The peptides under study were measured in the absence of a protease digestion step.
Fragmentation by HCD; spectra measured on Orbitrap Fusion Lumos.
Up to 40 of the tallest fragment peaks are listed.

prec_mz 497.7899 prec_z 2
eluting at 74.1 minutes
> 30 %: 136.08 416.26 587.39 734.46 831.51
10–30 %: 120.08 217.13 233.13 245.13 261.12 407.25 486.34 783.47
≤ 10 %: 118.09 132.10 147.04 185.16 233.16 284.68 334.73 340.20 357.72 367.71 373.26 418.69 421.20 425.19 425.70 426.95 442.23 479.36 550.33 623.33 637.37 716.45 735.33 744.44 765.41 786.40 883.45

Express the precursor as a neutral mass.
Take the m/z, subtract 1.00728, multiply what remains by 2, and you get 993.565 Da.

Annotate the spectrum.
y1 +V 118.09
y3 +RV 373.26
y4 +L 486.34
y5 +T 587.39
y6 +F 734.46
y7 +P 831.51
y7^2 416.26
b2 +YP 261.12
y6-H2O 716.45
y7-H2O^2 407.25
a2 233.13
int. PF-CO 217.13
int. PF 245.13
immonium F 120.08
immonium Y 136.08

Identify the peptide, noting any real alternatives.
YPFTLRVV (prob. 99%)